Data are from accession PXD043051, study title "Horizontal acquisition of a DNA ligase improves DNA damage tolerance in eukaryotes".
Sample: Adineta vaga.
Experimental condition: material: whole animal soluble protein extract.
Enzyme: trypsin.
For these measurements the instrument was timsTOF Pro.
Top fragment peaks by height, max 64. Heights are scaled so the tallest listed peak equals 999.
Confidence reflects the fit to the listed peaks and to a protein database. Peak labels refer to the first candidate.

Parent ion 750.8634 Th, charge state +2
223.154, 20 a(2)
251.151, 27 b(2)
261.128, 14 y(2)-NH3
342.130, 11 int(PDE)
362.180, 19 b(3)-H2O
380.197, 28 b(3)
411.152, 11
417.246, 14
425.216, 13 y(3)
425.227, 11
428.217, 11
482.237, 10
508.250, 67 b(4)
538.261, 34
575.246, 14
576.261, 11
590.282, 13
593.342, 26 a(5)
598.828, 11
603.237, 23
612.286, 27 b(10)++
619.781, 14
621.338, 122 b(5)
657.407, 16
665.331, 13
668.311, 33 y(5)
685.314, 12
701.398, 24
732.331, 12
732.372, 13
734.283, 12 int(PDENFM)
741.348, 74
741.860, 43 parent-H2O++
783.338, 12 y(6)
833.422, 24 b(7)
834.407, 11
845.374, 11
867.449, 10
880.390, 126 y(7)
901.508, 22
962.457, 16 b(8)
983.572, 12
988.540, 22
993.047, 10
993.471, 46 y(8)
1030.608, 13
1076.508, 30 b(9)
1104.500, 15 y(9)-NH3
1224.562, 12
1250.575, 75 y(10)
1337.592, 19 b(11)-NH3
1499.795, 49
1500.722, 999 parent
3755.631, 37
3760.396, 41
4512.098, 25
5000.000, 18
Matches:
- HLEQLPDENFMK (prob. 99%)
Mods: none
Theoretical neutral mass: 1499.7079 Da
Error: +2.9 ppm
Share of listed intensity explained: 74%
Bond coverage: 9 of 11
Neutral mass: 1499.712 Da